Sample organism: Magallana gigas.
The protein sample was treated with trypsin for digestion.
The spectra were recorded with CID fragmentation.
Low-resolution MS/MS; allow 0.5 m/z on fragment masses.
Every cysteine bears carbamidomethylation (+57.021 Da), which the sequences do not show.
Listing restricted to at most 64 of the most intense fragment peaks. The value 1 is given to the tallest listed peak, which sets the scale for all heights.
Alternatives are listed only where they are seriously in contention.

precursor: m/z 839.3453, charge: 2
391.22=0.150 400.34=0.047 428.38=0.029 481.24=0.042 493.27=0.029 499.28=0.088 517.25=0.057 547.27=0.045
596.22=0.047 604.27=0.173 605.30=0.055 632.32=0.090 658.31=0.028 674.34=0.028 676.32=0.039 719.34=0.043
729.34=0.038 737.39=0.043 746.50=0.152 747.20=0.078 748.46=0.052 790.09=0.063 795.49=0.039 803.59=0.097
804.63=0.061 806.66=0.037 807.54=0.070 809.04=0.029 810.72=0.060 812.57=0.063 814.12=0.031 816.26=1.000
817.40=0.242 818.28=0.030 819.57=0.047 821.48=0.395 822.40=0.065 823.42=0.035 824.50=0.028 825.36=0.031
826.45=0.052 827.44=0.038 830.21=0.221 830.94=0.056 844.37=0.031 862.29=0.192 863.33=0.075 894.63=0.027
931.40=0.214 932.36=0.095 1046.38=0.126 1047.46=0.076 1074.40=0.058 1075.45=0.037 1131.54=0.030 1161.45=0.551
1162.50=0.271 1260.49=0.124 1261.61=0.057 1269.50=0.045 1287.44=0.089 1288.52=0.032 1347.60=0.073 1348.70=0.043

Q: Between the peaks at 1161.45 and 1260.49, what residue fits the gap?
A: A residue mass of 99.07, that of valine (V), matches the observed gap of 99.04.

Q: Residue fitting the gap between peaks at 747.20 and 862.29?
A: Gap 115.09: aspartate (D), residue mass 115.03.

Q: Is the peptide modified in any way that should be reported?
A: Nope.

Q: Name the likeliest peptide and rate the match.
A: ADGSSVDDDPDGGVSER
Reliability: very strong

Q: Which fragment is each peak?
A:
y8+ 816.26
y11+ 1161.45
y11+ isotope 1162.50
y8+ isotope 817.40
prec-H2O++ 830.21
y9+ 931.40
b9+ 862.29
y6+ 604.27
y15++ 746.50
y3+ 391.22
y10+ 1046.38
y12+ 1260.49
y9+ isotope 932.36
b7+ 632.32
b14+ 1287.44
b6-H2O+ 499.28
b8+ 747.20
y10+ isotope 1047.46
b9+ isotope 863.33
y13+ 1347.60
b11+ 1074.40
b6+ 517.25
y12+ isotope 1261.61
y6+ isotope 605.30
y5+ 547.27
b14-H2O+ 1269.50
y7+ 719.34
y13+ isotope 1348.70
b8-H2O+ 729.34
b11+ isotope 1075.45
b14+ isotope 1288.52
b9-H2O+ 844.37
y13++ 674.34

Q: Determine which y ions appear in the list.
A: y3, y5, y6, y7, y8, y9, y10, y11, y12, y13 and y15.

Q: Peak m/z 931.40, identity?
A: What appears at m/z 931.40 is y9+, namely the last 9 residues (DPDGGVSER), charge 1+.

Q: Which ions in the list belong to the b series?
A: b6, b7, b8, b9, b11 and b14.

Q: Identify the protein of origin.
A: ATP-binding cassette sub-family D member 2 (CGI_10008541, K1RD08), residues 293 to 309.